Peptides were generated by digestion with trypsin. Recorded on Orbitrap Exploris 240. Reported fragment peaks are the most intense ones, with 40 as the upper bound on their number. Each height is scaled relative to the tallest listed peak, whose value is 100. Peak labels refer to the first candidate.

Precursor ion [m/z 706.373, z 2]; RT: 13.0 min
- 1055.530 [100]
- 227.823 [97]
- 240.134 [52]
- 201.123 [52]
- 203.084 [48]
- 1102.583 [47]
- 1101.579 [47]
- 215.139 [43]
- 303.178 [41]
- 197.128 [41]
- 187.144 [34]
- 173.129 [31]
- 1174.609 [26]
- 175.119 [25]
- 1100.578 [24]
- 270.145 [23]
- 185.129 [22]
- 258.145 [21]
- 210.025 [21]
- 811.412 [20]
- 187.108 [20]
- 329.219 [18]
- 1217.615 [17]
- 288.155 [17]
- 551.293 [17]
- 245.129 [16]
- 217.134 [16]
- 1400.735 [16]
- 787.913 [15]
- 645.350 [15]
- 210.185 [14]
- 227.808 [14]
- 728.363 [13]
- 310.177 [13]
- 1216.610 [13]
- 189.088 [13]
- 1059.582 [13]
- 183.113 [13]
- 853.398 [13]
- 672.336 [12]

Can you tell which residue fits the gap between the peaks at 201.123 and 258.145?
Between the peaks lies a gap of 57.022, matching glycine (G), for which the residue mass is 57.021.

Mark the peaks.
175.12 is y1, 303.18 is y2, 811.41 is y6, 1055.53 is y8, 201.12 is b2, 258.15 is b3, 183.11 is b2-H2O, 240.13 is b3-H2O, 173.13 is a2

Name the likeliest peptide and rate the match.
VTGVPFFVFDQR - very strong

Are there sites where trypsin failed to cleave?
No, none.